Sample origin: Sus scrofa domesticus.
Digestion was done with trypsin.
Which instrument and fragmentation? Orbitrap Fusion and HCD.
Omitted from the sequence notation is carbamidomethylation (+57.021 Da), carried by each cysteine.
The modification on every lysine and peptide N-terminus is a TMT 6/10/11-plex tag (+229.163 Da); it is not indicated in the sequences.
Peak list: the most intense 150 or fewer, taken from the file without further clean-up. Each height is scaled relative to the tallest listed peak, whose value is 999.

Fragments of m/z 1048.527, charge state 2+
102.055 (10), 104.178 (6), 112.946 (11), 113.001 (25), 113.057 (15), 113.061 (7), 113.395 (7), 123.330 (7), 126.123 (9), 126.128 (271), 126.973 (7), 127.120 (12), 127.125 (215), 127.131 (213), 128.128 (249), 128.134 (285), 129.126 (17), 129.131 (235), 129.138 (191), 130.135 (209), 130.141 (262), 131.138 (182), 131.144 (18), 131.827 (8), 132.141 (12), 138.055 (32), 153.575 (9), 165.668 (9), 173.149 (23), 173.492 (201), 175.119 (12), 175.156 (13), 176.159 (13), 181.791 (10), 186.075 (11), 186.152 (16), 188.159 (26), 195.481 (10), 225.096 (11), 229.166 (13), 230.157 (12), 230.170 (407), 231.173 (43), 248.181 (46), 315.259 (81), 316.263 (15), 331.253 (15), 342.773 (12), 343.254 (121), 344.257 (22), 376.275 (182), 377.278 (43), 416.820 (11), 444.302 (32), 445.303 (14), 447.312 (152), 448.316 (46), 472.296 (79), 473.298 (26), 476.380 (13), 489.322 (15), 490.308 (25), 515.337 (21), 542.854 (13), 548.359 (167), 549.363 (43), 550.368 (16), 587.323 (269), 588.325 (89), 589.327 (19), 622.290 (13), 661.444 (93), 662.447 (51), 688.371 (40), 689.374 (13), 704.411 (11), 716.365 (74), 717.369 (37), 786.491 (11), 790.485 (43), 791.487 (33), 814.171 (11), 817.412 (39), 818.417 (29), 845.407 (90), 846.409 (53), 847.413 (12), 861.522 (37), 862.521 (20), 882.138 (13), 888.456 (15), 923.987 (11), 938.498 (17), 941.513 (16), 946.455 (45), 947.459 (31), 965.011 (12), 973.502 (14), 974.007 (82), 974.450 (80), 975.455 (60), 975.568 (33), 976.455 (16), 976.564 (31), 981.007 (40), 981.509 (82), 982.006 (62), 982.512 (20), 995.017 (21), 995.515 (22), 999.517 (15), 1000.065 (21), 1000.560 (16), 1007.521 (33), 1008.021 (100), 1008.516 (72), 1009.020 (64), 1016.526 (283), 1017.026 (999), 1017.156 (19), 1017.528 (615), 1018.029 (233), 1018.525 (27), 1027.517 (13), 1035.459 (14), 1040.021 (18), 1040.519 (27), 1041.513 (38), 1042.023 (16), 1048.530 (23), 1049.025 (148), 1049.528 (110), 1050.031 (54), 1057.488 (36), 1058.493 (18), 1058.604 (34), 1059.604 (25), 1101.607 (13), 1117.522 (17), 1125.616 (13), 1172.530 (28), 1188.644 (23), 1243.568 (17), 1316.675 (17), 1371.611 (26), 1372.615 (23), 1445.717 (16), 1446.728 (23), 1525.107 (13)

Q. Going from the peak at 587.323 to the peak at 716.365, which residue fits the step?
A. Delta = 129.042; match: glutamate (E) (residue mass 129.043).

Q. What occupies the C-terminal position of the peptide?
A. Lysine, i.e. K.

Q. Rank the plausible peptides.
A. LEDEEEM(+15.99)NAELTAK (confident)

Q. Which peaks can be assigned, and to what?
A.
y1 376.275
y2 447.312
y3 548.359
y4 661.444
y5 790.485
y6 861.522
y7 975.568
b1 343.254
b2 472.296
b3 587.323
b4 716.365
b5 845.407
b6 974.450
y8-CH4SO 1058.604
b7-CH4SO 1057.488
b10-CH4SO 1371.611
a1 315.259
a2 444.302
a4 688.371
a5 817.412
a6 946.455
prec-CH4SO²⁺ 1016.526
prec-NH3²⁺ 1040.021
prec²⁺ 1048.530
imm. E 102.055
intact tag 230.170
tag reporter 126.123
tag reporter 126.128
tag reporter 127.120
tag reporter 127.125
tag reporter 127.131
tag reporter 128.128
tag reporter 128.134
tag reporter 129.126
tag reporter 129.131
tag reporter 129.138
tag reporter 130.135
tag reporter 130.141
tag reporter 131.138
tag reporter 131.144
tag reporter iso1 132.141
intact tag iso1 231.173
a1 iso1 316.263
b1 iso1 344.257
y1 iso1 377.278
a2 iso1 445.303
y2 iso1 448.316
b2 iso1 473.298
y3 iso1 549.363
y3 iso2 550.368
b3 iso1 588.325
b3 iso2 589.327
y4 iso1 662.447
a4 iso1 689.374
b4 iso1 717.369
y5 iso1 791.487
a5 iso1 818.417
b5 iso1 846.409
b5 iso2 847.413
y6 iso1 862.521
a6 iso1 947.459
b6 iso1 975.455
b6 iso2 976.455
y7 iso1 976.564
prec-NH3²⁺ iso1 1040.519
b7-CH4SO iso1 1058.493
y8-CH4SO iso1 1059.604
b10-CH4SO iso1 1372.615

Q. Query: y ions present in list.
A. y1, y2, y3, y4, y5, y6 and y7.